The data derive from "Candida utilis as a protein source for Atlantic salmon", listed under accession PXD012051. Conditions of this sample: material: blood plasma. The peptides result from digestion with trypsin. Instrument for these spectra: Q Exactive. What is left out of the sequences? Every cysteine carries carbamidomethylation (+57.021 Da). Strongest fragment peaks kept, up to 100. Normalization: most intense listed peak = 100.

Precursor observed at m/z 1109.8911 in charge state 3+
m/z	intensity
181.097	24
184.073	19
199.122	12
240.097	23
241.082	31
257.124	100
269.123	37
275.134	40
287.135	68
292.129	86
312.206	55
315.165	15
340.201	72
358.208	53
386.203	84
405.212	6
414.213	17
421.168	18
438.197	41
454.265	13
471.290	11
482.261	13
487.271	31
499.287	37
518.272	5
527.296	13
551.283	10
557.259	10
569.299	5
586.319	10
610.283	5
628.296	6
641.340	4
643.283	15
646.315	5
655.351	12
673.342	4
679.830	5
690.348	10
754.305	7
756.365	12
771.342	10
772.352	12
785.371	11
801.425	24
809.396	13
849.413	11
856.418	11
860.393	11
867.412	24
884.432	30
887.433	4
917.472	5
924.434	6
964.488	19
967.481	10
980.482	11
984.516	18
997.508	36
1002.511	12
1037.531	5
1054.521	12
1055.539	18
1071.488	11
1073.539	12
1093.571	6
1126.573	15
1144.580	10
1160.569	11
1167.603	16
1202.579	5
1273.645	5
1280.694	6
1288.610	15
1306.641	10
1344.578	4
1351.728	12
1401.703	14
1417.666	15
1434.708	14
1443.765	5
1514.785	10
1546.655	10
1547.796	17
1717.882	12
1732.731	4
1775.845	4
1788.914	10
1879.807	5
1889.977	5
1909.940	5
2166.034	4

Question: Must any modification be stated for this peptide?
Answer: No, nothing to report.

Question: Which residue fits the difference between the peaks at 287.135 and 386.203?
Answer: That is a gap of 99.068, so it matches valine (V) (residue mass 99.068).

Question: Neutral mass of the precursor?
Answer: A neutral mass of 3326.651 Da follows from (m/z − 1.00728) × 3.

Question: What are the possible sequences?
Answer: ATNVLSDTTVAAMTYAGILQDQVYHILYQQ
Certainty: secure, 99%

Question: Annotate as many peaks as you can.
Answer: 257.124 y2-H2O, 292.129 internal YAG, 386.203 b4, 287.135 b3, 358.208 a4, 438.197 y3, 275.134 y2, 499.287 b5, 269.123 b3-H2O, 801.425 y6, 964.488 y7, 1055.539 b11-H2O, 421.168 y3-NH3, 1547.796 y12, 414.213 internal YHI, 1417.666 y11-NH3, 315.165 internal TNV, 1126.573 b12-H2O, 1434.708 y11, 527.296 internal YHIL, 482.261 b5-NH3, 1002.511 b10, 1073.539 b11, 1717.882 y14, 471.290 a5, 785.371 b8-NH3, 551.283 y4, 1144.580 b12, 586.319 b6, 1306.641 y10, 1788.914 y15, 405.212 internal LYQ, 569.299 b6-NH3

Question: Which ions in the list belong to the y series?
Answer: y2, y3, y4, y6, y7, y10, y11, y12, y14 and y15.